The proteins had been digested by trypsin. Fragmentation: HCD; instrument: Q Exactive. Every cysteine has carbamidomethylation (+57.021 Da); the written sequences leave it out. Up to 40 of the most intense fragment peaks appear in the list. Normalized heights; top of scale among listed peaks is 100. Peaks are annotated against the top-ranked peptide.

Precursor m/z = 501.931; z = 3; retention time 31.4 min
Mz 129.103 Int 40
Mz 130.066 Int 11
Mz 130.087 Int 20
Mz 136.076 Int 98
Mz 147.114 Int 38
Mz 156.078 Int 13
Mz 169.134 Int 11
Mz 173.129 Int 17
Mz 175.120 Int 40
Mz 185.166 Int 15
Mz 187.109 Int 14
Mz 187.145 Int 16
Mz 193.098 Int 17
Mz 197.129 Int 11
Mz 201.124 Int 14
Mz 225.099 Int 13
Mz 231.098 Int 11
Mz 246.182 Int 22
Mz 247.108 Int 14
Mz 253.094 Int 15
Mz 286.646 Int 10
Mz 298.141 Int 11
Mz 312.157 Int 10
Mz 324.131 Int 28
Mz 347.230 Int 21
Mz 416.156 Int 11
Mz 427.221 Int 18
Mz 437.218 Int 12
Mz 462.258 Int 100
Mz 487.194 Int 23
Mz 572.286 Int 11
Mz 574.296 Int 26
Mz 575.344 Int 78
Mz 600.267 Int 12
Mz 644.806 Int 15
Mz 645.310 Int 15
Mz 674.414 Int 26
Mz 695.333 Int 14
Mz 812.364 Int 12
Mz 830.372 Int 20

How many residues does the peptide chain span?
Length: 13 residues.

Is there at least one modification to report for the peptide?
Yes, modified as follows: deamidation on N2 and deamidation on N10.

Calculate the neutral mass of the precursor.
1502.771 Da, which is the difference m/z − 1.00728 multiplied by 3.

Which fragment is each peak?
462.26 y4+; 136.08 Y immonium; 575.34 y5+; 129.10 y1-H2O+; 147.11 y1+; 324.13 internal N[Deamidated]HA; 674.41 y6+; 487.19 b4+; 246.18 y2+; 347.23 y3+; 130.09 y1-NH3+; 830.37 b7+; 173.13 internal TV-CO; 253.09 internal N[Deamidated]H; 201.12 internal TV; 225.10 internal N[Deamidated]H-CO; 437.22 internal N[Deamidated]HAI; 812.36 b7-H2O+; 231.10 internal TE; 416.16 b3+

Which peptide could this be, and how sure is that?
1. YN[Deamidated]HAITEVIN[Deamidated]TVK [0.95]

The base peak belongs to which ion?
The identity of the m/z 462.258 peak is y4+: the last 4 residues (NTVK), charge 1+.